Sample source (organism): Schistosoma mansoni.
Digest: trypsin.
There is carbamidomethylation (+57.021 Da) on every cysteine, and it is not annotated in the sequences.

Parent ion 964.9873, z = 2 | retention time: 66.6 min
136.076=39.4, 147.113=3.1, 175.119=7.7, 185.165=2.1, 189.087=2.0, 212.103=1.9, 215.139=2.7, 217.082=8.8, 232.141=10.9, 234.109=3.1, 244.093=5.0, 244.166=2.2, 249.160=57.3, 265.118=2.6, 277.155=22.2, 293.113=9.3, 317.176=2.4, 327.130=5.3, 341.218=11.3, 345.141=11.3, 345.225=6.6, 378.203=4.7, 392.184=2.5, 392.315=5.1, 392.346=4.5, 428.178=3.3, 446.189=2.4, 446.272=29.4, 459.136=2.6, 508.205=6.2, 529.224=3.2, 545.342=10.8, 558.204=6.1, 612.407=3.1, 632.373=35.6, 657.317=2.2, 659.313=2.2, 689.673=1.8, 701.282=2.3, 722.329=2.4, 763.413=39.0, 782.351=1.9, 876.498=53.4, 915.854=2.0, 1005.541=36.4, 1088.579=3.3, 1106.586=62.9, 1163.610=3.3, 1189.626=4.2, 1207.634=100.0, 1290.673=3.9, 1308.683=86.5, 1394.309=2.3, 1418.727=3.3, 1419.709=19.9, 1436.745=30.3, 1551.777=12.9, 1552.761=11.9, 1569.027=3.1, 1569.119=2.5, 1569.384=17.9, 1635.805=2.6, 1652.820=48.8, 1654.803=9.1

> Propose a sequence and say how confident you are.
YITDQTTTELMSVTLGR
Confidence in the match: secure, 99%

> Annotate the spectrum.
y11 at 1207.634 | y12 at 1308.683 | y10 at 1106.586 | a2 at 249.160 | y8 at 876.498 | y15 at 1652.820 | immonium Y at 136.076 | y7 at 763.413 | y9 at 1005.541 | y6 at 632.373 | y13 at 1436.745 | y4 at 446.272 | b2 at 277.155 | y13-NH3 at 1419.709 | y14 at 1551.777 | int. TDQ at 345.141 | y2 at 232.141 | y5 at 545.342 | int. TD at 217.082 | y1 at 175.119 | y3 at 345.225 | int. TDQ-H2O at 327.130 | int. DQ at 244.093 | b3 at 378.203 | y11-H2O at 1189.626 | y12-H2O at 1290.673 | y10-H2O at 1088.579 | y13-H2O at 1418.727 | int. IT at 215.139 | y15-NH3 at 1635.805 | int. TDQT at 446.189 | b6 at 722.329 | int. TD-CO at 189.087

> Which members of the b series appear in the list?
b2, b3 and b6.

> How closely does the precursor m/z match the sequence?
Compared with the calculated m/z (964.9853), the error amounts to +2.0 ppm.

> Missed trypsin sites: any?
Count: 0.